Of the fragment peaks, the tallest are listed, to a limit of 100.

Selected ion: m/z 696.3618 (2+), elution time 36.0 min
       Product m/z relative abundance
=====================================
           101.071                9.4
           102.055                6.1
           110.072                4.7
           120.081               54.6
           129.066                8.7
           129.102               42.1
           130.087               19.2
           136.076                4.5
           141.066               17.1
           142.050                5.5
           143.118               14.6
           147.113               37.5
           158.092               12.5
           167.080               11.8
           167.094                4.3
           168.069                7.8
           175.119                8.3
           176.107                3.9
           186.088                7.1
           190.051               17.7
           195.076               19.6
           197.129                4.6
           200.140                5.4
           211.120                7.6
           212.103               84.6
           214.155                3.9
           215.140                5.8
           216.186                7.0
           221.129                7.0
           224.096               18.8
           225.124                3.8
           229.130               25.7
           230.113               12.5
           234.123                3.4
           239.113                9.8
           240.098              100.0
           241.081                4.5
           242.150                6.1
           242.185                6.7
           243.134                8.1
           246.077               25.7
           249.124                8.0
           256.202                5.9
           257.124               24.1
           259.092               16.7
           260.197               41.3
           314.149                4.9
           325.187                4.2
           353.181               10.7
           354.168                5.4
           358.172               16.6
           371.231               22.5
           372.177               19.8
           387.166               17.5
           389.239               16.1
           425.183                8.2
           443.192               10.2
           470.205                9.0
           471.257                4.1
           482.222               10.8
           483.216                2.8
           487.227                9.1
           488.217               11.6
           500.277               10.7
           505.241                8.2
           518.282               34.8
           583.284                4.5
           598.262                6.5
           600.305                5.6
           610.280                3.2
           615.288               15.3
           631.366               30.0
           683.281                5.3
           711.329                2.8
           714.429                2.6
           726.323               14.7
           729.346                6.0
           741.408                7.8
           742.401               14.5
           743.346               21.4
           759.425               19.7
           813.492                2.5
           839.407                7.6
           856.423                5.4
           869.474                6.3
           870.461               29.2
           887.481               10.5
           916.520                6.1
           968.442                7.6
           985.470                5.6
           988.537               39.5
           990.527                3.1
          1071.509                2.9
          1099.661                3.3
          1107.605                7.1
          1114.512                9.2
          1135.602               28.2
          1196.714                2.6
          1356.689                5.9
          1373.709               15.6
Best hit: [Carbamidomethyl]-QAFTQQIEELK 0.85
Modified residues: carbamidomethylation on the N-terminus | Backbone bonds with an ion: 10 of 10 | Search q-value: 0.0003 | Neutral mass: 1390.709 Da
Annotated peaks:
y1	147.113
y2	260.197
y3	389.239
y4	518.282
y5	631.366
y6	759.425
y7	887.481
y8	988.537
y9	1135.602
b1	186.088
b2	257.124
b4	505.241
y1-H2O	129.102
y1-NH3	130.087
y2-H2O	242.185
y3-H2O	371.231
y6-H2O	741.408
y6-NH3	742.401
y7-H2O	869.474
y7-NH3	870.461
b2-H2O	239.113
b2-NH3	240.098
b3-NH3	387.166
b4-H2O	487.227
b4-NH3	488.217
b5-H2O	615.288
b6-H2O	743.346
b8-H2O	985.470
b9-H2O	1114.512
a1	158.092
a2	229.130
internal TQ-H2O	212.103
internal QI-CO	214.155
internal IE-CO	215.140
internal FT-CO	221.129
internal IE-H2O	225.124
internal TQ	230.113
internal EE-H2O	241.081
internal QI	242.150
internal IE	243.134
internal FT	249.124
internal EE	259.092
internal IEE-H2O	354.168
internal TQQ	358.172
internal IEE	372.177
internal TQQI	471.257
imm(Q)	101.071
imm(E)	102.055
imm(F)	120.081

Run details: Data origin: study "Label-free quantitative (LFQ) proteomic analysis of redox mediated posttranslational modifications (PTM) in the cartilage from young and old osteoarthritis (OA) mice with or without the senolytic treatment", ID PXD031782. Sampled organism(s): Mus musculus. The sample: strain: C57BL/6; material: knee joint cartilage; health: osteoarthritis (anterior cruciate ligament transection). Protease for the digest: trypsin. Instrument = Q Exactive HF.